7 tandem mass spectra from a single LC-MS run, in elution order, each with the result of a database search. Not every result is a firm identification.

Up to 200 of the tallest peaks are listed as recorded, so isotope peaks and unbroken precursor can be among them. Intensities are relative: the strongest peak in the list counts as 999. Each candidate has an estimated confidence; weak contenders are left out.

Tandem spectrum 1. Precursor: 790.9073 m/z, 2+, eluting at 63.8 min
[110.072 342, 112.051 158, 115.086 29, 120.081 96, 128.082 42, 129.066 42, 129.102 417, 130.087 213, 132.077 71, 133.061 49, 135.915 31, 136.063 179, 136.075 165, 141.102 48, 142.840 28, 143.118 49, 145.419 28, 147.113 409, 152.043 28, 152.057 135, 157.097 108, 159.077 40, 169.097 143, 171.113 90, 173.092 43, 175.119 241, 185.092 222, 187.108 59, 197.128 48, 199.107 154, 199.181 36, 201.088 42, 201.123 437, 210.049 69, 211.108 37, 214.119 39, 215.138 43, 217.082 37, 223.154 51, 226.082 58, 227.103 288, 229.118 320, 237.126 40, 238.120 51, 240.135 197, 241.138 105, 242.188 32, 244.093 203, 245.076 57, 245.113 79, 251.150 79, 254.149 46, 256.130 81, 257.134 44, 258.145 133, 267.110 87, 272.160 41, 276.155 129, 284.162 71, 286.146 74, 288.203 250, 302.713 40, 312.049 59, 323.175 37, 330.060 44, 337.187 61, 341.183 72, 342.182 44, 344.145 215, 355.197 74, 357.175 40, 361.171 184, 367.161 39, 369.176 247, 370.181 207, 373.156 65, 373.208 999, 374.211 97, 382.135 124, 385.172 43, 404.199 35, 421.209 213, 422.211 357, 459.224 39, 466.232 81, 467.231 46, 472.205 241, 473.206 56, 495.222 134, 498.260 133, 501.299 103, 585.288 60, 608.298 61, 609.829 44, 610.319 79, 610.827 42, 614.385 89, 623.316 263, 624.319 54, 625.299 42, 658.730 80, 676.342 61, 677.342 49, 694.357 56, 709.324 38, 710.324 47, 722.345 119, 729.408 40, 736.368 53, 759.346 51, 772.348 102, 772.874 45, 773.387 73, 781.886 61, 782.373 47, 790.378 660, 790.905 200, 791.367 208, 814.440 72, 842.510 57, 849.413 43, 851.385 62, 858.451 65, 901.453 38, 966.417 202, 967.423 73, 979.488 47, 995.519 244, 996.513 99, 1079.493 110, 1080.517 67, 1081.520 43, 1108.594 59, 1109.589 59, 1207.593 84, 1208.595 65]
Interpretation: DLDQIHEDLKPEK at M+1, 99%
Molecular formula: C68H110N18O25
Intensity explained: 47%
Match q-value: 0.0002
Residues whose order the peaks leave open: D1-L2
Interpreted peaks:
373.208	y3
201.123	a2
129.102	y1-H2O
147.113	y1
110.072	immonium H
229.118	b2
227.103	int PE
995.519	y8
472.205	b4
344.145	b3
130.087	y1-NH3
244.093	int DQ
966.417	b8
199.107	int PE-CO
495.222	int IHED
498.260	y8^2
258.145	y2-H2O
276.155	y2
382.135	int HED
722.345	b6
1079.493	b9
501.299	y4
374.211	y3 M+1
614.385	y5
267.110	int HE
1207.593	b10
610.319	y10-NH3^2
251.150	int IH
355.197	y3-H2O
967.423	b8 M+1
1208.595	b10 M+1
858.451	y7
851.385	b7
781.886	parent-NH3^2
676.342	y11^2
585.288	b5
1108.594	y9
1109.589	y9 M+1
245.076	int ED
473.206	b4 M+1
223.154	int IH-CO
609.829	y10-H2O^2
729.408	y6
357.175	int LDQ
217.082	int ED-CO
211.108	b2-H2O
242.188	int LK

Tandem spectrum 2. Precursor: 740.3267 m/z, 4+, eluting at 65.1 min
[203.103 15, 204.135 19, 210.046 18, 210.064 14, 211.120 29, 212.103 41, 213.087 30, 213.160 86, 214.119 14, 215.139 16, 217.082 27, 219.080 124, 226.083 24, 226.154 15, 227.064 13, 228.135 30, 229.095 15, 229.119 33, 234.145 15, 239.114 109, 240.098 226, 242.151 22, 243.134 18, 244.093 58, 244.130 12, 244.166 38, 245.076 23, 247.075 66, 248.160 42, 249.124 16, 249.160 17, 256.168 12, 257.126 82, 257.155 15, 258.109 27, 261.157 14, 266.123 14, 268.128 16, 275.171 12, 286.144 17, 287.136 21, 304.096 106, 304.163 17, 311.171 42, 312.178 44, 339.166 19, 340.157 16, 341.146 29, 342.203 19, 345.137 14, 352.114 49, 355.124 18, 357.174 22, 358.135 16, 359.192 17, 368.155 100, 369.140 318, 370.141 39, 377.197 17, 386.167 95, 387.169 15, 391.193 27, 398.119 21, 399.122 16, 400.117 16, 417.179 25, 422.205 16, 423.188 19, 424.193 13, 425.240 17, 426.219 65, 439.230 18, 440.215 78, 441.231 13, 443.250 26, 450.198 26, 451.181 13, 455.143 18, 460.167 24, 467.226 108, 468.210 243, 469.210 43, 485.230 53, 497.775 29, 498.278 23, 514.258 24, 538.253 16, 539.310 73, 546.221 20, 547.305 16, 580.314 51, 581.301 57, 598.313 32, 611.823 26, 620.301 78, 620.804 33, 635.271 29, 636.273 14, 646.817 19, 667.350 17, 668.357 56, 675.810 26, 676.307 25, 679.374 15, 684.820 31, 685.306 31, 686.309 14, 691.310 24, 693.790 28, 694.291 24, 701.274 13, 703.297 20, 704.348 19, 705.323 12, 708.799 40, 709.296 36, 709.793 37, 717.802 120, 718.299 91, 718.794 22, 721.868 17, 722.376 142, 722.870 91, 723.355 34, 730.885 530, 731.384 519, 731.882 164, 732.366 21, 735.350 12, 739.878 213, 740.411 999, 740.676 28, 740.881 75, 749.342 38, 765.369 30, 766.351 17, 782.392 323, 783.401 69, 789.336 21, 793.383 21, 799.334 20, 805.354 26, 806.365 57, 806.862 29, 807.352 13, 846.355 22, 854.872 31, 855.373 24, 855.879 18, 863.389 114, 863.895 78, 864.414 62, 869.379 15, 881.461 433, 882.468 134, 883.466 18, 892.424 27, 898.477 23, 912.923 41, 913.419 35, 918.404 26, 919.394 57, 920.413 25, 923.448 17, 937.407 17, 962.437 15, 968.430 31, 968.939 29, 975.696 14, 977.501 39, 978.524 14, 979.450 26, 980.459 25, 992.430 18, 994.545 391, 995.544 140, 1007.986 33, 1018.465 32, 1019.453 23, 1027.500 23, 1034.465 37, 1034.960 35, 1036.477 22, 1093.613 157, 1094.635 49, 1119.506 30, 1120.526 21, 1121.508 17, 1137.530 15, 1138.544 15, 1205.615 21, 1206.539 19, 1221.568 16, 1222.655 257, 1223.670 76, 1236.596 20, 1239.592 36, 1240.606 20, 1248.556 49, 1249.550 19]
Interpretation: DMGLESEQDQVNNEEPEDREVHETK at M+1, 99%
Molecular formula: C118H185N35O52S
Intensity explained: 12%
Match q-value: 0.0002
Residues whose order the peaks leave open: D1-M2, S6-Q8, D9-Q10, P16-D18, R19-V21, T24-K25
Interpreted peaks:
219.080	a2
863.389	y14^2
304.096	b3
863.895	y14^2 M+1
620.301	y10^2
247.075	b2
806.365	y13^2
248.160	y2
912.923	y15^2
749.342	y12^2
1034.465	y17^2
1239.592	y10
913.419	y15^2 M+1
1034.960	y17^2 M+1
620.804	y10^2 M+1
854.872	y14-NH3^2
684.820	y11^2
968.430	y16-NH3^2
968.939	y16-NH3^2 M+1
806.862	y13^2 M+1
675.810	y11-H2O^2
417.179	b4
676.307	y11-H2O^2 M+1
514.258	y4
855.373	y14-NH3^2 M+1
898.477	y7
1240.606	y10 M+1
546.221	b5
1206.539	y20^2
855.879	y14-NH3^2 M+2
359.192	y3-H2O
377.197	y3
1221.568	y10-H2O
249.124	y4-NH3^2
441.231	y7-NH3^2

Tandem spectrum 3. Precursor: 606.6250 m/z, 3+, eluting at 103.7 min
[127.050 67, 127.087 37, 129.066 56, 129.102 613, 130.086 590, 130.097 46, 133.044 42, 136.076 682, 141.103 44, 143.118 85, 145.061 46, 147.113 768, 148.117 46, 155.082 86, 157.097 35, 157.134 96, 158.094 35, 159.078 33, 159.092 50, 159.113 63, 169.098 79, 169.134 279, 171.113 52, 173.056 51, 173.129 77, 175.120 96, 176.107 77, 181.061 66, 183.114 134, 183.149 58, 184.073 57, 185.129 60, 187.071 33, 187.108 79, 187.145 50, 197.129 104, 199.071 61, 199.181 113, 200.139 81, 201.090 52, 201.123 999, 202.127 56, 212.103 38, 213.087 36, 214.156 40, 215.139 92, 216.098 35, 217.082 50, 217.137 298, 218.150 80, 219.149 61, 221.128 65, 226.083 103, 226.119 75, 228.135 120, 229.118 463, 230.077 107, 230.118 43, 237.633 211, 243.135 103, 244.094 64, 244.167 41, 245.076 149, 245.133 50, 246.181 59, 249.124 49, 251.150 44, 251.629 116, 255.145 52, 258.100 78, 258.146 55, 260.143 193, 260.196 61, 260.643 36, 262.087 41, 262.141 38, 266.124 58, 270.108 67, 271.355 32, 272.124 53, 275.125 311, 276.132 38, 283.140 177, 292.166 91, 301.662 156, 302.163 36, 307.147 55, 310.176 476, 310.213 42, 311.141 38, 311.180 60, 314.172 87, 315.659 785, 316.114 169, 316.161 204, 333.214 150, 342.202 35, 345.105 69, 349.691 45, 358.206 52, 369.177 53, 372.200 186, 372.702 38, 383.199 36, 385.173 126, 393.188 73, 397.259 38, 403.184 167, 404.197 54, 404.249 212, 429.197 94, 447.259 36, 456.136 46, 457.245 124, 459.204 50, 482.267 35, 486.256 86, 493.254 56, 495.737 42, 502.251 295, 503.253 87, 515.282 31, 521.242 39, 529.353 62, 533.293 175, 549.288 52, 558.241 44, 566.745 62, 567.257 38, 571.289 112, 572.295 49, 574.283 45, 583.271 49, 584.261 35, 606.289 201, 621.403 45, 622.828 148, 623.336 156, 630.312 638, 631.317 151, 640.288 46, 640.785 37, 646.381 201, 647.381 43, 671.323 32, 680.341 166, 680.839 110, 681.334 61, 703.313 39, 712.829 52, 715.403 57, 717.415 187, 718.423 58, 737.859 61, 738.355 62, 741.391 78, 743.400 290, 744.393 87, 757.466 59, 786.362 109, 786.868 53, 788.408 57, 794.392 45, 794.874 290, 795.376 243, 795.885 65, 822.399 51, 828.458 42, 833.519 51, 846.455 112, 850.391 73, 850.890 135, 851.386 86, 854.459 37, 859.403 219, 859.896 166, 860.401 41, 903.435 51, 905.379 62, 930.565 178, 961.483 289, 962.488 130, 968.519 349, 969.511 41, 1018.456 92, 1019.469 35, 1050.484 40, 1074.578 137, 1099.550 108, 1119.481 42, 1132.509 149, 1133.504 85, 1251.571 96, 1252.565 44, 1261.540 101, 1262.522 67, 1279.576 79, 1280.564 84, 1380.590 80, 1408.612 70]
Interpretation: VENDDFQRELNFYK at M+1, 99%
Molecular formula: C81H117N21O27
Intensity explained: 33%
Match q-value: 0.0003
Residues whose order the peaks leave open: Q7-L10
Interpreted peaks:
201.123	a2
147.113	y1
136.076	immonium Y
129.102	y1-H2O
130.086	y1-NH3
310.176	y2
229.118	b2
794.874	y12^2
795.376	y12^2 M+1
859.403	y13^2
606.289	parent^3
680.341	y10^2
623.336	y9^2 M+1
622.828	y9^2
850.890	y13-NH3^2
457.245	y3
571.289	y4
680.839	y10^2 M+1
786.362	y12-NH3^2
292.166	y2-H2O
851.386	y13-NH3^2 M+1
850.391	y13-H2O^2
345.105	int NDD
738.355	y11^2 M+1
737.859	y11^2
311.180	y2 M+1
202.127	a2 M+1
786.868	y12-NH3^2 M+1
549.288	y8^2
572.295	y4 M+1
148.117	y1 M+1
558.241	b9-H2O^2

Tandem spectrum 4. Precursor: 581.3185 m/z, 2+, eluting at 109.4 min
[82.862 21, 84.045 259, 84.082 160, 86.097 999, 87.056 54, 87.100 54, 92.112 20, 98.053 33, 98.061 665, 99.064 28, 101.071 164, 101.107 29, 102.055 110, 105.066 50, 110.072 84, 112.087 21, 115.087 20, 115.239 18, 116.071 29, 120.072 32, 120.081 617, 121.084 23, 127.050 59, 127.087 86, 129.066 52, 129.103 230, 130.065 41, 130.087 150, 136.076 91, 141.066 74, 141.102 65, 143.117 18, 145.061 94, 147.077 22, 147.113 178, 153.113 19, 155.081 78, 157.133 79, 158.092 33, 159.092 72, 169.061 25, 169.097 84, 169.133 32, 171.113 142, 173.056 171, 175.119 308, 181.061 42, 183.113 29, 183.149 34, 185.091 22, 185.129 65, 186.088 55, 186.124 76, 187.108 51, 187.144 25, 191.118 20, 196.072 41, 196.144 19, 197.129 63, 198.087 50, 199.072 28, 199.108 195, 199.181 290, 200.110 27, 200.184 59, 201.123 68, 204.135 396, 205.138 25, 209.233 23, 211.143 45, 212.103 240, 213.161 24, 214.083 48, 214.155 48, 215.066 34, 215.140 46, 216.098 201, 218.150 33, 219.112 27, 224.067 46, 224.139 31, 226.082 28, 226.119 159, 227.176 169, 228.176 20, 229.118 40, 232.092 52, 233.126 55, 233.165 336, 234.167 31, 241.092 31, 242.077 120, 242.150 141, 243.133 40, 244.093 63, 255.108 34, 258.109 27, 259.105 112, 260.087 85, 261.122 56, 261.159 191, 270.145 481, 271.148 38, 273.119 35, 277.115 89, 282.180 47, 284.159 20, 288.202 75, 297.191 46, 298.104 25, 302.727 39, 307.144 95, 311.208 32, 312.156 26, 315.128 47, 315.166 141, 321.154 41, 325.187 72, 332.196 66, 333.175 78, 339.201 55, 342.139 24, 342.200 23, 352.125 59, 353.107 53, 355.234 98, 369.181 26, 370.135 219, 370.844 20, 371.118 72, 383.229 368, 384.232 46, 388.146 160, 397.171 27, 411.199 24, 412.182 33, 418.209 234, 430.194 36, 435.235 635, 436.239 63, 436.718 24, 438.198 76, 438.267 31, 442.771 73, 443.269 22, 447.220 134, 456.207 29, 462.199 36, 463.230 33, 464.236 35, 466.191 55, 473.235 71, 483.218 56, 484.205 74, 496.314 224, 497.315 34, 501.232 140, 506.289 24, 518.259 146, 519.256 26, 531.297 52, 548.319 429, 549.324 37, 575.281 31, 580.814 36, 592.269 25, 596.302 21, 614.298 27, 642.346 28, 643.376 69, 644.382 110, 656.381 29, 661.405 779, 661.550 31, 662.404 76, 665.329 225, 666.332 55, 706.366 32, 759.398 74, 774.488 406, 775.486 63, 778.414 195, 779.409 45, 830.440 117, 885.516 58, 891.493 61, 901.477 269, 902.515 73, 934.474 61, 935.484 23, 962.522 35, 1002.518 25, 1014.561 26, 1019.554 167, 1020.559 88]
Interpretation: FLAADLNEIR, 90%
Molecular formula: C52H84N14O16
Intensity explained: 21%
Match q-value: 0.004
Residues whose order the peaks leave open: N7-E8
Interpreted peaks:
86.097	immonium L/I
120.081	immonium F
233.165	a2
175.119	y1
901.477	y8
84.045	immonium E-H2O
261.159	b2
518.259	b5
830.440	y7
644.382	y5
102.055	immonium E
288.202	y2
759.398	y6
332.196	b3
87.100	immonium L/I M+1
87.056	immonium N
531.297	y4
158.092	y1-NH3
234.167	a2 M+1
258.109	int AAD
1014.561	y9
121.084	immonium F M+1
112.087	immonium R-NH3

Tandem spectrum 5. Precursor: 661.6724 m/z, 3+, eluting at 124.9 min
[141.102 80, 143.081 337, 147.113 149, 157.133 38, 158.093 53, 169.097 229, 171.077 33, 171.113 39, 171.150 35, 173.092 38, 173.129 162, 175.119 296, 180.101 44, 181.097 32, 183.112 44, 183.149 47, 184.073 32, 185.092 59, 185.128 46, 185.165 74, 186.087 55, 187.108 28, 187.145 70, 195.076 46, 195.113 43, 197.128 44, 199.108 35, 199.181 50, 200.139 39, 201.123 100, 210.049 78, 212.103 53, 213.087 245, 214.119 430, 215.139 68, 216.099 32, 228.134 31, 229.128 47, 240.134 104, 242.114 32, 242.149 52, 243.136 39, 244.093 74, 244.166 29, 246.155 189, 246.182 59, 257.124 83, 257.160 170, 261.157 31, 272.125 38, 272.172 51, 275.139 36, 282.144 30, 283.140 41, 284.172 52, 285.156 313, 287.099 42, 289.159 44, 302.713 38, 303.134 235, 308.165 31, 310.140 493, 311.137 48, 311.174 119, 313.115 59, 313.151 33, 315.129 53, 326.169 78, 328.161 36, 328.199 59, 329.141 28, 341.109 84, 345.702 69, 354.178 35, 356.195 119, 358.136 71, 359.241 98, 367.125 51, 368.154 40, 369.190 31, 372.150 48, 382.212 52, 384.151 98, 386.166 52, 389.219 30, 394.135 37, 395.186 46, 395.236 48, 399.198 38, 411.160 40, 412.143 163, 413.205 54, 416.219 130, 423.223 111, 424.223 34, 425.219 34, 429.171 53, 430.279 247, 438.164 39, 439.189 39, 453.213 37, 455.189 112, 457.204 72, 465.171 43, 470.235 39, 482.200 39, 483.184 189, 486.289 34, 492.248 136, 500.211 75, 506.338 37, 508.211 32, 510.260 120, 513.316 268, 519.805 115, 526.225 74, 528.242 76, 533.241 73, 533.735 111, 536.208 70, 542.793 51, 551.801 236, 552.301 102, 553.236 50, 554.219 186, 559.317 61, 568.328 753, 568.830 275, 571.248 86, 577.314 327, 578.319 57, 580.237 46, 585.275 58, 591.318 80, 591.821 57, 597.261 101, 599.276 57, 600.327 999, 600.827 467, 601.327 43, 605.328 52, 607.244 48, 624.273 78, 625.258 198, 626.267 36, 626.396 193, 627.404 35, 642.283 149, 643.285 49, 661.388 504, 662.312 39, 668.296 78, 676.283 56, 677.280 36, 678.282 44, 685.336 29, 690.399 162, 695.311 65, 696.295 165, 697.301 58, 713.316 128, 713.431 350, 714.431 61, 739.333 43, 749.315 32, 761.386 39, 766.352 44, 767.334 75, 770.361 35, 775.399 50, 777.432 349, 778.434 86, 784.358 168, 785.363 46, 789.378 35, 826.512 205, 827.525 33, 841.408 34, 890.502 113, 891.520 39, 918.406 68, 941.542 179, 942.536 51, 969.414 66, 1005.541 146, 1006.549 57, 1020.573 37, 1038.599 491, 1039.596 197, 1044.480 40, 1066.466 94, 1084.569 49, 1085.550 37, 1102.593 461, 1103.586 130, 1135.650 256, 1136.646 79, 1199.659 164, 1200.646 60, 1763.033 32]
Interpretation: AAAAANN(deam)GAAPPDLSLM(ox)ALAR, 60%; else AAAAAN(deam)NGAAPPDLSLM(ox)ALAR, 35%
The doubt is over which residue is modified.
Interpreted peaks (best match):
600.327	y11^2
568.328	y11-CH4SO^2
310.140	int PPD
1038.599	y10-CH4SO
600.827	y11^2 M+1
1102.593	y10
214.119	b3
713.431	y7-CH4SO
777.432	y7
143.081	b2
577.314	y5
285.156	b4
175.119	y1
568.830	y11-CH4SO^2 M+1
513.316	y5-CH4SO
1135.650	y11-CH4SO
430.279	y4
213.087	int PD
551.801	y10^2
169.097	int AP
826.512	y8-CH4SO
625.258	b8-NH3
1039.596	y10-CH4SO M+1
626.396	y6-CH4SO
246.155	y2
941.542	y9-CH4SO
257.160	a4
784.358	b10
696.295	b9-NH3
1199.659	y11
173.129	int LS-CO
690.399	y6
642.283	b8
1005.541	y9
713.316	b9
510.260	int PPDLS
356.195	b5
519.805	y10-CH4SO^2
423.223	int PPDL
240.134	int AAP
552.301	y10^2 M+1
201.123	int LS
359.241	y3
778.434	y7 M+1
257.124	int AAN
591.318	y11-H2O^2
141.102	int AP-CO
1136.646	y11-CH4SO M+1
326.169	int PDL
624.273	b8-H2O
767.334	b10-NH3
244.093	int N(deam)GA
358.136	int ANN(deam)G
345.702	y6^2
695.311	b9-H2O
714.431	y7-CH4SO M+1
185.092	int PD-CO
328.199	a5
697.301	b9-NH3 M+1
591.821	y11-H2O^2 M+1
578.319	y5 M+1
1006.549	y9 M+1
186.087	int AN
413.205	int PDLS
158.093	y1-NH3
315.129	int N(deam)GAA
542.793	y10-H2O^2
643.285	b8 M+1
372.150	int AANN(deam)
229.128	y2-NH3
785.363	b10 M+1
185.128	int AL
183.112	int LS-H2O
289.159	y5^2
766.352	b10-H2O
195.113	int PP
601.327	y11^2 M+2
287.099	int NN(deam)G
470.235	b6
157.133	int AL-CO
453.213	b6-NH3
328.161	int AAAN
627.404	y6-CH4SO M+1
424.223	int PPDL M+1
841.408	y17-NH3^2
389.219	y7^2

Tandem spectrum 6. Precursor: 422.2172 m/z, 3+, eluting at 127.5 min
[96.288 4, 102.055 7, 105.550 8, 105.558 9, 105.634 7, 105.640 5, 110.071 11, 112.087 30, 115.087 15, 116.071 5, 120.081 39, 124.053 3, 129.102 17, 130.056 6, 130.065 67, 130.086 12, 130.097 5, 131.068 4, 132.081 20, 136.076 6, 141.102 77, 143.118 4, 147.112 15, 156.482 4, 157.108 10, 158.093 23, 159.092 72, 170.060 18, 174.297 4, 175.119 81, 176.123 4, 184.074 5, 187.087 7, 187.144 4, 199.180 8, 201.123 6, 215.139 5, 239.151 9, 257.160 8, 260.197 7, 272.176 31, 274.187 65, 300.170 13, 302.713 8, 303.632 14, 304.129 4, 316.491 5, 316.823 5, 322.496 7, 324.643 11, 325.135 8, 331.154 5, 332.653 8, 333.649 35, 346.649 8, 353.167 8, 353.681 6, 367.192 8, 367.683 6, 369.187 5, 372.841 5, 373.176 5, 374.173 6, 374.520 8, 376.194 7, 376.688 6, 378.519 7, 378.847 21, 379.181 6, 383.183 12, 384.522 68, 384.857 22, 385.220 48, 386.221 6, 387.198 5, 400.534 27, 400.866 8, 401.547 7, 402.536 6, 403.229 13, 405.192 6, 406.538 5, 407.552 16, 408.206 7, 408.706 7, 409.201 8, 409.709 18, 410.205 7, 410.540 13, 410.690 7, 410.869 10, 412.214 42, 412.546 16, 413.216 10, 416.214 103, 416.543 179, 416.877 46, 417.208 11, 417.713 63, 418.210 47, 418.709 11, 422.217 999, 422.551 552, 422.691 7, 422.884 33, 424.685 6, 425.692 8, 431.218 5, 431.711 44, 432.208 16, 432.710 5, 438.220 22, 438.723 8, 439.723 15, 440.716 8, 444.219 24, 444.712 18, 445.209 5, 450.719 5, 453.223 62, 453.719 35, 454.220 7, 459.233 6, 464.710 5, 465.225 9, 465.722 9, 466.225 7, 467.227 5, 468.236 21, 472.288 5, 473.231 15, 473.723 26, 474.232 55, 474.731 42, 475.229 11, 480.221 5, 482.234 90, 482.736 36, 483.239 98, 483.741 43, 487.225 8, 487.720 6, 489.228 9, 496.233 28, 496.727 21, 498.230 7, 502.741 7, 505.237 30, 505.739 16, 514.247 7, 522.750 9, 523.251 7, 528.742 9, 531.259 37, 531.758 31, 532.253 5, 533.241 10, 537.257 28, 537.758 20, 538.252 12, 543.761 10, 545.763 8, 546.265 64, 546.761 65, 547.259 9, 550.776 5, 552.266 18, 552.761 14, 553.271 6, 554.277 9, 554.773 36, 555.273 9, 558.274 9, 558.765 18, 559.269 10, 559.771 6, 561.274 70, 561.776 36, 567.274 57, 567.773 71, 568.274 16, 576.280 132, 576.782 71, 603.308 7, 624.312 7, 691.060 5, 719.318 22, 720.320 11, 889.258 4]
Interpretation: LWSLVPQEVR and a calcium ion in place of two protons (+37.947 Da), position not fixed by the fragments, 90%
Interpreted peaks:
422.217	parent^3
422.551	parent^3 M+1
416.543	parent-NH3^3
576.280	y9^2
416.214	parent-H2O^3
483.239	y8^2
175.119	y1
159.092	immonium W
567.773	y9-NH3^2
576.782	y9^2 M+1
384.522	y9^3
274.187	y2
567.274	y9-H2O^2
474.232	y8-H2O^2
416.877	parent-NH3^3 M+1
483.741	y8^2 M+1
474.731	y8-H2O^2 M+1
333.649	y5^2
422.884	parent^3 M+2
272.176	a2
112.087	immonium R-NH3
158.093	y1-NH3
384.857	y9^3 M+1
568.274	y9-NH3^2 M+1
439.723	y7^2
300.170	b2
383.183	y6^2
417.208	parent-NH3^3 M+2
324.643	y5-H2O^2
475.229	y8-H2O^2 M+2
157.108	y1-H2O
325.135	y5-NH3^2
257.160	y2-NH3
322.496	y8^3
374.173	y6-H2O^2
387.198	b3
369.187	b3-H2O
176.123	y1 M+1

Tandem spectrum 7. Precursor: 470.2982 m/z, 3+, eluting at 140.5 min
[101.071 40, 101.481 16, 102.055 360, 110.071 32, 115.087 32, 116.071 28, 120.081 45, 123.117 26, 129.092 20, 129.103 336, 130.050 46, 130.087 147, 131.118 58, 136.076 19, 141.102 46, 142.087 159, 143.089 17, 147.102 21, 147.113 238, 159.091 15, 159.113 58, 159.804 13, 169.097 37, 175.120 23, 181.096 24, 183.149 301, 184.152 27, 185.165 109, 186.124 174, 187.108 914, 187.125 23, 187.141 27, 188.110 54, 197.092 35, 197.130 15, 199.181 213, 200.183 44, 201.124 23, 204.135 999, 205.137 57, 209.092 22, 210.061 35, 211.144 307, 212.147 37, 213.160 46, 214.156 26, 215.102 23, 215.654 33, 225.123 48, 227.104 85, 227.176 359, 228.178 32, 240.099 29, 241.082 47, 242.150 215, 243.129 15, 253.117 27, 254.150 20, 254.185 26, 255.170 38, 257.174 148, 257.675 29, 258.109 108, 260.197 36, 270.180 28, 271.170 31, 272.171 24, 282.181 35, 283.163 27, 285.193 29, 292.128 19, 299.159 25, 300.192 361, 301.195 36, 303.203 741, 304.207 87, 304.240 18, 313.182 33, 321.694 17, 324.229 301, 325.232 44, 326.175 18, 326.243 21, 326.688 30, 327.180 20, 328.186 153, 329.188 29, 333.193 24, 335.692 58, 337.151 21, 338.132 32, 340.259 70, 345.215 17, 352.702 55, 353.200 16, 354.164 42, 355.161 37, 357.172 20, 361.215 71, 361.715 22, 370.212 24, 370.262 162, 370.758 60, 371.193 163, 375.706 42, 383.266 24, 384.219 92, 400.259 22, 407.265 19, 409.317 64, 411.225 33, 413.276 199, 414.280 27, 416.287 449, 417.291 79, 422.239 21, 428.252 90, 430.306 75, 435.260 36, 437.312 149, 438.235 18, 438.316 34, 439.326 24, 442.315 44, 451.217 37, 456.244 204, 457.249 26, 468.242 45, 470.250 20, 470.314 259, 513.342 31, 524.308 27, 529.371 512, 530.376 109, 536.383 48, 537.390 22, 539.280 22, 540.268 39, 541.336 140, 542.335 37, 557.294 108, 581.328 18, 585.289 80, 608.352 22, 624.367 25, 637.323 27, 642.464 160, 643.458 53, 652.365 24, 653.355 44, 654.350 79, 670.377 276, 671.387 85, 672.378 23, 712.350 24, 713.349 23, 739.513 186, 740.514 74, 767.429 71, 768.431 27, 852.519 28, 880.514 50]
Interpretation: IK(cm)LQEPLLLVGK, 75%; else none of these, 25%
Interpreted peaks:
204.135	y2
187.108	y2-NH3
303.203	y3
529.371	y5
416.287	y4
300.192	b2
102.055	immonium E
227.176	int LL
129.103	y1-H2O
211.144	int PL
183.149	int PL-CO
324.229	int PLL
670.377	b5
147.113	y1
242.150	int LQ
199.181	int LL-CO
413.276	b3
739.513	y7
186.124	y2-H2O
371.193	int LQE
370.262	y7^2
142.087	b2-NH3^2
437.312	int PLLL
130.087	y1-NH3
541.336	b4
530.376	y5 M+1
185.165	int LV-CO
258.109	int QE
557.294	int K(cm)LQE
384.219	b6^2
428.252	int K(cm)LQ
304.207	y3 M+1
227.104	int EP
417.291	y4 M+1
740.514	y7 M+1
767.429	b6
340.259	int LLL
335.692	b5^2
205.137	y2 M+1
188.110	y2-NH3 M+1
880.514	b7
536.383	int PLLLV
213.160	int LV
468.242	int LQEP
200.183	int LL-CO M+1
653.355	b5-NH3
325.232	int PLL M+1
375.706	b6-NH3^2
101.071	immonium Q
355.161	int QEP
542.335	b4 M+1
212.147	int PL M+1
301.195	b2 M+1
282.181	b2-H2O
438.316	int PLLL M+1
228.178	int LL M+1
513.342	a4
271.170	b4^2
326.688	b5-H2O^2
240.099	int QE-H2O
285.193	y3-H2O
852.519	a7
270.180	int LVG
184.152	int PL-CO M+1
414.280	b3 M+1
768.431	b6 M+1
524.308	b4-NH3
283.163	b2-NH3
214.156	int LQ-CO
652.365	b5-H2O
383.266	int LLVG
439.326	int LLLV
537.390	int PLLLV M+1
209.092	int EP-H2O
337.151	int QEP-H2O
326.243	int LLV
327.180	b5-NH3^2

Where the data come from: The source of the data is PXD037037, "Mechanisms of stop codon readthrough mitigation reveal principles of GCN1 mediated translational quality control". The study covers Caenorhabditis elegans and Homo sapiens. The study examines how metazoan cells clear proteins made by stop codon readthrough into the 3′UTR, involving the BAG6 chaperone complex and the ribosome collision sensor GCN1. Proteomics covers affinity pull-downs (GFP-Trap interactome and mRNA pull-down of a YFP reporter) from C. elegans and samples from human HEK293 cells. The enzyme used for digestion was trypsin. Spectra from Q Exactive HF, fragmentation method HCD.